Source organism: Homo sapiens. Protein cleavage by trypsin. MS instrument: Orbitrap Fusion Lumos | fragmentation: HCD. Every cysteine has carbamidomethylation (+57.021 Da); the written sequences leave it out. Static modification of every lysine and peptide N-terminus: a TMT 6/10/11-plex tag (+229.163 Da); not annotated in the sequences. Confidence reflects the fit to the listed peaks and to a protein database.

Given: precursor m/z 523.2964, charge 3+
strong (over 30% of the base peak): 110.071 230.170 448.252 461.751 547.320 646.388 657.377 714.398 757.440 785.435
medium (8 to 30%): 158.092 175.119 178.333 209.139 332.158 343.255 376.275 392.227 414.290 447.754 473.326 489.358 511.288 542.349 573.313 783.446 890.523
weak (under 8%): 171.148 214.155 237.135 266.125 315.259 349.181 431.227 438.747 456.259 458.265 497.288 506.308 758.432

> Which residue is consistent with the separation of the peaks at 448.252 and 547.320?
The gap is 99.068, which matches valine (V), residue mass 99.068.

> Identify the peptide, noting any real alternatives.
LAQDGAHVVVSSR 99%

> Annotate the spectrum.
imm H (110.071) | b6 (785.435) | y5 (547.320) | y6 (646.388) | b5 (714.398) | b7 2+ (461.751) | a6 (757.440) | tag ion (230.170) | y4 (448.252) | b4 (657.377) | y1 (175.119) | b2 (414.290) | y7 2+ (392.227) | b1 (343.255) | y7 (783.446) | internal-HV-CO (209.139) | b8 2+ (511.288) | y3-NH3 (332.158) | b3 (542.349) | y1-NH3 (158.092) | internal-HV (237.135) | y3 (349.181) | y9 2+ (456.259) | y4-NH3 (431.227) | a1 (315.259) | internal-GAH (266.125)